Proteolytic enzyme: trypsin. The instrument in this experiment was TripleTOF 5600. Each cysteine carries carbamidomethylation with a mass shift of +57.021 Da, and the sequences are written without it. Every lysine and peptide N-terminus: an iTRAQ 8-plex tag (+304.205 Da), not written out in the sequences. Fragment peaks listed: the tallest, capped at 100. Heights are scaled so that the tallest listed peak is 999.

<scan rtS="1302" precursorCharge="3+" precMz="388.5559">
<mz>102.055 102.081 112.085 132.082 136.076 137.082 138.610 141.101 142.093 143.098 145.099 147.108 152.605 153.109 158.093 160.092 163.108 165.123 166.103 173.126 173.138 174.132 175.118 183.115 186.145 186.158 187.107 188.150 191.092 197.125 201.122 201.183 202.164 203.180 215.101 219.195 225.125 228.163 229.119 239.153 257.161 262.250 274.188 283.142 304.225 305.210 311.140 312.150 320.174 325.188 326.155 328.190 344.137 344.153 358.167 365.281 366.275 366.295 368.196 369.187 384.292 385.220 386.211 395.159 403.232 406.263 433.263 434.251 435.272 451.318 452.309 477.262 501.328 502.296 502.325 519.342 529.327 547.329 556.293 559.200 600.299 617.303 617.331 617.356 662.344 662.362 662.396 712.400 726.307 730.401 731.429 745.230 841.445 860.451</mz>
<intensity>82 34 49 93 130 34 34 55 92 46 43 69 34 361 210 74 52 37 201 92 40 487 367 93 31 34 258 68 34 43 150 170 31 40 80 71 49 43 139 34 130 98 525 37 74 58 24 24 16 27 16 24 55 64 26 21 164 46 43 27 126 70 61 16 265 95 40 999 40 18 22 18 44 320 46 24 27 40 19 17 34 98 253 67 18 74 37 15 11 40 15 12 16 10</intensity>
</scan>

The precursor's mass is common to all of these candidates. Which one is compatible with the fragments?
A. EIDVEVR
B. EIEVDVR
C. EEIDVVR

A, which is EIDVEVR. Matched b and y ions: 9 for A, 6 for B and 4 for C.

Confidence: high
Annotated peaks:
b1	434.251
y2	274.188
y1	175.118
y4	502.296
y3	403.232
int. DV-CO	187.107
y5	617.331
y1-NH3	158.093
int. ID-CO	201.122
int. ID	229.119
y2-NH3	257.161
a1	406.263
imm. E	102.055
int. DV	215.101
b3	662.362
y3-H2O	385.220
y3-NH3	386.211
tag ion	305.210
imm. R-NH3	112.085
b2	547.329
y6	730.401
y5-NH3	600.299
b2-H2O	529.327
a2	519.342
y6-H2O	712.400